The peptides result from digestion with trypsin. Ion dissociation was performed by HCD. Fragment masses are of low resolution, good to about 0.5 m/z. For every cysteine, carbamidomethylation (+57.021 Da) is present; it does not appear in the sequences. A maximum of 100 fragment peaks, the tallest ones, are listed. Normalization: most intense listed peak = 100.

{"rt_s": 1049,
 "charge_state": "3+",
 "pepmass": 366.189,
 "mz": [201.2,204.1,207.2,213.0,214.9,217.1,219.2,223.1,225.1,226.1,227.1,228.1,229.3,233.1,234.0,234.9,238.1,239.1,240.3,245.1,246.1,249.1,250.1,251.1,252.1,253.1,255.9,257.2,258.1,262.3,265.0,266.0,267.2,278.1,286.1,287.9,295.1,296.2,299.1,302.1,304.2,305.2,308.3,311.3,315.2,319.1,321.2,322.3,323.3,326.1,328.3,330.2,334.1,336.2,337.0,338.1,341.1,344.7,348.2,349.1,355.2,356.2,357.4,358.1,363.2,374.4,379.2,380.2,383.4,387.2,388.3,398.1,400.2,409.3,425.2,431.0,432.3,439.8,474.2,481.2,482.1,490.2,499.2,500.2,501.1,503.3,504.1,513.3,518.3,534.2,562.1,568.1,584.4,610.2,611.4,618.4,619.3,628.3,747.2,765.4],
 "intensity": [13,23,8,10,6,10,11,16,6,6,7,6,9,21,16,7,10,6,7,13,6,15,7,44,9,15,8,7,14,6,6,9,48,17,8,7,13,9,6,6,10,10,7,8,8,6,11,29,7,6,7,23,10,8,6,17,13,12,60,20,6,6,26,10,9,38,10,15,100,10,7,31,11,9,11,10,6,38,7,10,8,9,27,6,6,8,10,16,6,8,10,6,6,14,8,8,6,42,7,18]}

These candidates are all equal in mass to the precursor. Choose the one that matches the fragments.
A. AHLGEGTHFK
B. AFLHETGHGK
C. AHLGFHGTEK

Best fit: B
How many b and y ions match? 7 for A, 12 for B and 5 for C.

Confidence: confident
Assigned peaks:
y2+: 204.1
b2+: 219.2
y3+: 341.1
y7++: 383.4
y4+: 398.1
y8++: 439.8
y5+: 499.2
y5+ 13C: 500.2
y9++: 513.3
y6+: 628.3
y7+: 765.4